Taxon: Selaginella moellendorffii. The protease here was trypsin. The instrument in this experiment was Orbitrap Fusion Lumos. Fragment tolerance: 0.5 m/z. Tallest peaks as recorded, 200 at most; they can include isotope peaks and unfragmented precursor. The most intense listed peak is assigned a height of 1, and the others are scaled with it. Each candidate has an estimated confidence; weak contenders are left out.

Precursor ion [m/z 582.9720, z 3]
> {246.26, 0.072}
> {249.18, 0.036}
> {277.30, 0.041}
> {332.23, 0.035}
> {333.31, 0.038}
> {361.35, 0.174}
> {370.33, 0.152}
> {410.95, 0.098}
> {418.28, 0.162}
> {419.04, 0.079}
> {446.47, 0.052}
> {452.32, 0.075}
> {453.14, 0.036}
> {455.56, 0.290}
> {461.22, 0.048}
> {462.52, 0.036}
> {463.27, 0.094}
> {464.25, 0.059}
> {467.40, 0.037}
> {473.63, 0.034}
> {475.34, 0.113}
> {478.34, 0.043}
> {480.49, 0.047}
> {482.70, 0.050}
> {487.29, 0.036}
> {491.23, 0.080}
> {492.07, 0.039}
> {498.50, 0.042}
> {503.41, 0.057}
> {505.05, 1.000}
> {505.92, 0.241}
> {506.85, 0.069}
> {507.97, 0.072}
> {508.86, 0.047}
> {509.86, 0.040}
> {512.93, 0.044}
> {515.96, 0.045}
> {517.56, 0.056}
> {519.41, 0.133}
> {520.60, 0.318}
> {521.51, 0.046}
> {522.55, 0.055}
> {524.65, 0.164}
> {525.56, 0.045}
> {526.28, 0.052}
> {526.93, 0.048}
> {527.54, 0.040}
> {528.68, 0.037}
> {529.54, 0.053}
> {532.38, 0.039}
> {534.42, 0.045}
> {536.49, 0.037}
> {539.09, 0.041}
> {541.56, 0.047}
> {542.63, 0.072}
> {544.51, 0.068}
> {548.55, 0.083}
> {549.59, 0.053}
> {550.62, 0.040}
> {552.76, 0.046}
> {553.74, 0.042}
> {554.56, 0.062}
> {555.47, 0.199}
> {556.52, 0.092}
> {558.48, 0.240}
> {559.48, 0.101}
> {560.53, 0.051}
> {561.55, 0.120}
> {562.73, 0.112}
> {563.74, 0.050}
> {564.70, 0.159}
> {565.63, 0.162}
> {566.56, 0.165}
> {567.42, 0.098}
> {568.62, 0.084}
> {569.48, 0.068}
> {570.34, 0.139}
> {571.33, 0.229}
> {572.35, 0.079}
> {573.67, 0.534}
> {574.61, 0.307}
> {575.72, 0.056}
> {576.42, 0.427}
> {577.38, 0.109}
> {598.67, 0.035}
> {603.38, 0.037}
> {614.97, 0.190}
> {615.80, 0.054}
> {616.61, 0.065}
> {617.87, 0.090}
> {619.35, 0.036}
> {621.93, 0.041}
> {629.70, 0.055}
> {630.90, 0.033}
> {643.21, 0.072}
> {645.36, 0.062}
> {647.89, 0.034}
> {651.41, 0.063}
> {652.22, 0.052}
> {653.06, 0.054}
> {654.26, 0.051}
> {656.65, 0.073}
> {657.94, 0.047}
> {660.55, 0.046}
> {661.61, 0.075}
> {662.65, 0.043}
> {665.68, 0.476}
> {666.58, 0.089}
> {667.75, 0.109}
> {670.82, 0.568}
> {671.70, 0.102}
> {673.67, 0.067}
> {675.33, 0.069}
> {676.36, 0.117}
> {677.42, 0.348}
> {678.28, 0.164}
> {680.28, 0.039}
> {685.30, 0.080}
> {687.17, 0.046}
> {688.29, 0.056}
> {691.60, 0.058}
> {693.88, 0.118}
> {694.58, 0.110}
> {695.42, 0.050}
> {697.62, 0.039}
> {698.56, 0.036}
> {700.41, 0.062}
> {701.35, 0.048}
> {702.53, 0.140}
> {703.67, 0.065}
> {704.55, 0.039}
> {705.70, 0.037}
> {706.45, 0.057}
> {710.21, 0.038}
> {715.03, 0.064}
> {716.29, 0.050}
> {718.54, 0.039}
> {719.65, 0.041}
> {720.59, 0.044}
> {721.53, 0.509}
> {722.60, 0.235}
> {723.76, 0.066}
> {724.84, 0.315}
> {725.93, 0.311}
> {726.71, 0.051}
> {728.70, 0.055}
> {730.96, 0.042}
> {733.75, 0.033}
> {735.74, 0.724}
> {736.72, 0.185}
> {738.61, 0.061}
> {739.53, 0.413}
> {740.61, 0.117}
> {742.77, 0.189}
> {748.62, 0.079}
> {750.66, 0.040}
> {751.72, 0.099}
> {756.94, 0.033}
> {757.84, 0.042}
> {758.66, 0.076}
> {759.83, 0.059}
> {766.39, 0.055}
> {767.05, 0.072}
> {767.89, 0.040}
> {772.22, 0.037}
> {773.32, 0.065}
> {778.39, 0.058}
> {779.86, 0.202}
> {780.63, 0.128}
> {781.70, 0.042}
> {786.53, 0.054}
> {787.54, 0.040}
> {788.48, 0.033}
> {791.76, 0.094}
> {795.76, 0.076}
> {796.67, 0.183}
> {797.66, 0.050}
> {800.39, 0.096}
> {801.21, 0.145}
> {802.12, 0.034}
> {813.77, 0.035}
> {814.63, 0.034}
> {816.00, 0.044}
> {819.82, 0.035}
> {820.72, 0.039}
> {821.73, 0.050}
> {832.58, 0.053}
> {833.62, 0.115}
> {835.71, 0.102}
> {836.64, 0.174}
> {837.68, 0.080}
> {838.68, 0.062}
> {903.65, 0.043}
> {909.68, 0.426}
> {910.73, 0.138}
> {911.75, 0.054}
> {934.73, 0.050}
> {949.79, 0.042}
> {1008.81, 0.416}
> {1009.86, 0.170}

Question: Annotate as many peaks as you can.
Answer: 361.35 (y3 +DAR) | 418.28 (y4 +G) | 519.41 (y5 +T) | 576.42 (y6 +G) | 739.53 (y7 +Y) | 370.33 (y7^2+) | 796.67 (b7) | 909.68 (b8 +I) | 455.56 (b8^2+) | 1008.81 (b9 +V) | 505.05 (b9^2+) | 614.97 (b11^2+ +YG) | 665.68 (b12^2+ +T) | 751.72 (b14^2+ +GD) | 721.53 (y7-H2O) | 577.38 (y6 iso1) | 722.60 (y7-H2O iso1) | 740.61 (y7 iso1) | 797.66 (b7 iso1) | 910.73 (b8 iso1) | 1009.86 (b9 iso1)

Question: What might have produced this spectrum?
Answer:
  TPQQVLEIVYGTGDAR (confident, 99%)

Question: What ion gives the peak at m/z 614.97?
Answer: The ion b11^2+ accounts for m/z 614.97: the first 11 residues (TPQQVLEIVYG), charge 2+.